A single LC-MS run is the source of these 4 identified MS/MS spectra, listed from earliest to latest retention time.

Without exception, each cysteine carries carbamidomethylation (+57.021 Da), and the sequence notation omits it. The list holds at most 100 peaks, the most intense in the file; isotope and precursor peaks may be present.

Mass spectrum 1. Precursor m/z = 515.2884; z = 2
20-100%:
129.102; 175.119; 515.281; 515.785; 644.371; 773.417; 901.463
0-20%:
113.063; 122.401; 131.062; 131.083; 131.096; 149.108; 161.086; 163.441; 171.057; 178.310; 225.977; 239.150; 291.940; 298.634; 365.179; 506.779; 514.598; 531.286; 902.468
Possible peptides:
#1 KQELENLR | very high, 99%
Explained peaks: y1 at 175.119, b2-H2O at 239.150, prec-NH3++ at 506.779, y4 at 531.286, y5 at 644.371, y6 at 773.417, y7 at 901.463, y7 13C at 902.468

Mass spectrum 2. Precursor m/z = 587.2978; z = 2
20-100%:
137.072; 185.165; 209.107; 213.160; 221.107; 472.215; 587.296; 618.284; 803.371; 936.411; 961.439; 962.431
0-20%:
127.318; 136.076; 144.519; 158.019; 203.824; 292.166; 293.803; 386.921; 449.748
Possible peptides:
#1 IVGTNAEENAR | high, 90%
From protein: Eukaryotic translation initiation factor 5B (LOC112280811, A0A2K1KQE7)
Explained peaks: a2 at 185.165, b2 at 213.160, y4-NH3 at 472.215, prec++ at 587.296, y5 at 618.284, y7 at 803.371, y9 at 961.439

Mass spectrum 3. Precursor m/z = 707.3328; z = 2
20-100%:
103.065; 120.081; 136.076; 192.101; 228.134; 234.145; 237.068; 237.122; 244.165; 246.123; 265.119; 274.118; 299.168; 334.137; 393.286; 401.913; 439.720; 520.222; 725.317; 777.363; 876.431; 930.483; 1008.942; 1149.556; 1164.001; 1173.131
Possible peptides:
#1 YTSWVAIDDESK | high, 90%
From protein: VWFA domain-containing protein (LOC112285653, A0A2K1K686)
Explained peaks: immonium Y at 136.076, y2 at 234.145, a2 at 237.122, SW-CO internal at 246.123, b2 at 265.119, SW internal at 274.118, b3-H2O at 334.137, b4-H2O at 520.222, y7 at 777.363, y8 at 876.431

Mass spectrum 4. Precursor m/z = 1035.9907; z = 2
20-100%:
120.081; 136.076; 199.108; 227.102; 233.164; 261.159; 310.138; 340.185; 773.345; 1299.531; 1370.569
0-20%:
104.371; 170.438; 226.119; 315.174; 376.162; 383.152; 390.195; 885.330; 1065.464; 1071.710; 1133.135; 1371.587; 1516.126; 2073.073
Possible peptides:
#1 LFTPELASFYEGYYENK | high, 90%
Explained peaks: immonium F at 120.081, immonium Y at 136.076, TP internal at 199.108, PE internal at 227.102, a2 at 233.164, b2 at 261.159, PEL internal at 340.185, y3 at 390.195, y6 at 773.345, y8 at 1065.464, y10 at 1299.531, y11 at 1370.569

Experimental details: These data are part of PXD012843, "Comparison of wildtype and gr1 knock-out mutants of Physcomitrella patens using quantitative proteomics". The sample was obtained from Physcomitrium patens. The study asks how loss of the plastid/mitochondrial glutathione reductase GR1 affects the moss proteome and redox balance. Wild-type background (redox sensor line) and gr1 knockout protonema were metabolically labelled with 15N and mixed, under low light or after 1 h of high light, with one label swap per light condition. The digestion used trypsin. How were the spectra acquired? On Q Exactive, using HCD.